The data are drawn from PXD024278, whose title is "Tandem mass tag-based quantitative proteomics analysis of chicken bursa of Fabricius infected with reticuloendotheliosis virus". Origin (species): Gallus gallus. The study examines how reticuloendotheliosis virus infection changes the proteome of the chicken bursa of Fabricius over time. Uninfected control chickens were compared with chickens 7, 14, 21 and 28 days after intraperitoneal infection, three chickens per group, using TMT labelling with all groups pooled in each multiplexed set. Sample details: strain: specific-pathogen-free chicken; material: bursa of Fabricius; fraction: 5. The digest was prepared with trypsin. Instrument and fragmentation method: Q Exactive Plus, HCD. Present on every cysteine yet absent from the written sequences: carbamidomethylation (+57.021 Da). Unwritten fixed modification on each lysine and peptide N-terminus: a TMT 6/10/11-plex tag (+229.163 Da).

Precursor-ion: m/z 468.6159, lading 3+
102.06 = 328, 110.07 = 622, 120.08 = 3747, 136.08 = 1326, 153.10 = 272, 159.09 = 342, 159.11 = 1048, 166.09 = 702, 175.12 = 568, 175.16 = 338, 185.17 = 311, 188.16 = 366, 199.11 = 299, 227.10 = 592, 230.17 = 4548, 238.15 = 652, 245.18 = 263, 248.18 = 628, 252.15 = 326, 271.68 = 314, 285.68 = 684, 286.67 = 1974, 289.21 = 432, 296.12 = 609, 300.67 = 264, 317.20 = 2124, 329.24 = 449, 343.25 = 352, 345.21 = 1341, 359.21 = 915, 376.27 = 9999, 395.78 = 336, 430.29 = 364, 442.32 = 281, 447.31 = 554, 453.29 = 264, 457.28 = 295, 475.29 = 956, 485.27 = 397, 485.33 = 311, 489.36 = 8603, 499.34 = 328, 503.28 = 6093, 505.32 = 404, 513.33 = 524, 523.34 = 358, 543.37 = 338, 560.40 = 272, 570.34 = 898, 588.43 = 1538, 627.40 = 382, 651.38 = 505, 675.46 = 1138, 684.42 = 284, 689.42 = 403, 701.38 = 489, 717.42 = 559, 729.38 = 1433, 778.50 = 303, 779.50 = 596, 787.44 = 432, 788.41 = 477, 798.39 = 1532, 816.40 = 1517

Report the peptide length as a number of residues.
The peptide is 8 residues long.

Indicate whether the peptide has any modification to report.
Negative.

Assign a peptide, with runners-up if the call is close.
SWPESVIK
Estimated confidence: very strong
Other possibilities: nothing close

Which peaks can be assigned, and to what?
[(102.06, "imm E"), (159.09, "imm W"), (199.11, "internal PE-CO"), (227.10, "internal PE"), (230.17, "whole tag"), (245.18, "y2++"), (289.21, "a1+"), (317.20, "b1+"), (376.27, "y1+"), (475.29, "a2+"), (485.27, "b2-H2O+"), (489.36, "y2+"), (503.28, "b2+"), (588.43, "y3+"), (675.46, "y4+"), (701.38, "a4+"), (729.38, "b4+"), (788.41, "a5+"), (798.39, "b5-H2O+"), (816.40, "b5+")]

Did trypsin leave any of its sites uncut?
It has none.

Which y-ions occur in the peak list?
y1, y2, y3 and y4.

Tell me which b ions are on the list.
b1, b2, b4 and b5.